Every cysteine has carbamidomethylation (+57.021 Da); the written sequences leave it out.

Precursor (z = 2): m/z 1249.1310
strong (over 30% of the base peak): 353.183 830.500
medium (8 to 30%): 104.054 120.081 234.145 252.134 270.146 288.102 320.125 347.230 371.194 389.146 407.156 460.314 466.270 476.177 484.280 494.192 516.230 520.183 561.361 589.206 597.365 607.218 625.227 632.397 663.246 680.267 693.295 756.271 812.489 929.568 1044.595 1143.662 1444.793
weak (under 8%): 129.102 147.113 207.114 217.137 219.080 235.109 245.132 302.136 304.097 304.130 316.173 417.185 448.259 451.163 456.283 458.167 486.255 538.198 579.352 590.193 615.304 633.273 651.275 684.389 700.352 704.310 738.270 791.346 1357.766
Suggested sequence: MSSFGDMIALSDVVDVPTATIISK
Assignment confidence: 0.99
Other candidates: none found
Formula: C109H181N25O37S2
Calculated monoisotopic mass: 2496.2492 Da
Precursor error: -0.7 ppm
Observed mass: 2496.247 Da
Fragment matches: y1 (147.113); y2 (234.145); y3 (347.230); y4 (460.314); y5 (561.361); y6 (632.397); y8 (830.500); y9 (929.568); y10 (1044.595); y11 (1143.662); y13 (1357.766); y14 (1444.793); b2 (219.080); b6 (625.227); b7 (756.271); y1-H2O (129.102); y8-H2O (812.489); b3-H2O (288.102); b6-H2O (607.218); int SF-CO (207.114); int MI-CO (217.137); int SF (235.109); int MI (245.132); int PTA-H2O (252.134); int PTA (270.146); int SDV (302.136); int GDM (304.097); int FGD (320.125); int PTAT (371.194); int SFGD (407.156); int FGDM (451.163); int PTATI (484.280); int PTATII (597.365); Imm-M (104.054); Imm-F (120.081)

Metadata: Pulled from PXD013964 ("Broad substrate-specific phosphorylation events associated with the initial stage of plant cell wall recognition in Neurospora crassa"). Origin (species): Neurospora crassa. Experimental condition: strain: FGSC 2489; genotype: wild type; medium: Vogel's salts, pre-grown on 2% sucrose; treatment: D-xylose; dose: 2 mM; time: 2 minute. Protease used: trypsin. Run on Q Exactive.